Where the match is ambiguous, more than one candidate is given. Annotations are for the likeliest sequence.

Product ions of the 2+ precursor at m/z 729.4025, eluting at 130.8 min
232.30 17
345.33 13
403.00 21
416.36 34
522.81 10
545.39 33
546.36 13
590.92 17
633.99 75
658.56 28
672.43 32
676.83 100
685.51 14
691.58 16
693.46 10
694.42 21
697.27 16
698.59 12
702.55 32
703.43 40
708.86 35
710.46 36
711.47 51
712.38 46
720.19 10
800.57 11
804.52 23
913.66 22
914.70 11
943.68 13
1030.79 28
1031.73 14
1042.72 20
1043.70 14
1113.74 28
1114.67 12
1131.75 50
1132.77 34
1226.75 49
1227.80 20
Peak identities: 232.30: y2 +GR, 345.33: y3 +L, 416.36: y4 +A, 545.39: y5 +E, 658.56: y6 +L, 943.68: y8 +D[Carbamidomethyl]I, 1030.79: y9 +S, 1131.75: y10 +T, 800.57: b8, 913.66: b9 +L, 1042.72: b10 +E, 1113.74: b11 +A, 1226.75: b12 +L, 546.36: y5 isotope, 914.70: b9 isotope, 1031.73: y9 isotope, 1043.70: b10 isotope, 1132.77: y10 isotope
Sequence: AAAITSD[Carbamidomethyl]ILEALGR
Reliability: 75%
Next best: another sequence or form (prob. 25%)
Measured neutral mass: 1456.790 Da

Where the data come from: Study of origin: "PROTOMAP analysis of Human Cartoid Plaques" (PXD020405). organism=Homo sapiens. Conditions of this sample: material: carotid atherosclerotic plaque tissue; clinical group: carotid atherosclerosis; method: SDS-PAGE in-gel tryptic digest, label-free LC-MS/MS; fraction: gel band 1. The protease here was trypsin. The spectra were recorded with CID fragmentation. Fragment masses are of low resolution, good to about 0.5 m/z.